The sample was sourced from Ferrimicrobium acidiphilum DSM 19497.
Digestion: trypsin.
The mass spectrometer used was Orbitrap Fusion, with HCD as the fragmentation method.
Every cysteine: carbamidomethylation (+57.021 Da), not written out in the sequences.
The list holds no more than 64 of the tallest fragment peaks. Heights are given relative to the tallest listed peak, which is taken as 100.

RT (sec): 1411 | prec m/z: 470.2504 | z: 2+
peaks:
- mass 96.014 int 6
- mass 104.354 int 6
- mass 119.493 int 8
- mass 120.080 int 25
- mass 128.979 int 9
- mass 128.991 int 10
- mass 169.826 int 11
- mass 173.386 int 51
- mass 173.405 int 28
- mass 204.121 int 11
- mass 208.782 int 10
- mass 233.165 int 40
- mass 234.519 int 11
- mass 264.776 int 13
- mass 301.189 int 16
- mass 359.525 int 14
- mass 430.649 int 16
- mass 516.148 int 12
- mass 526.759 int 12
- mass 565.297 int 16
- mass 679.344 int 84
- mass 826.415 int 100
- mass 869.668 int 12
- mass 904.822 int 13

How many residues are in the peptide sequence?
It contains 8 residues.

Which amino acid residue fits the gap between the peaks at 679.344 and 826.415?
The observed gap, 147.071, agrees with the residue mass of phenylalanine (F), 147.068.

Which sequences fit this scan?
IFNTYGPK 99%

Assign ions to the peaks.
301.19 is y3; 565.30 is y5; 679.34 is y6; 826.42 is y7; 233.17 is a2; 120.08 is imm F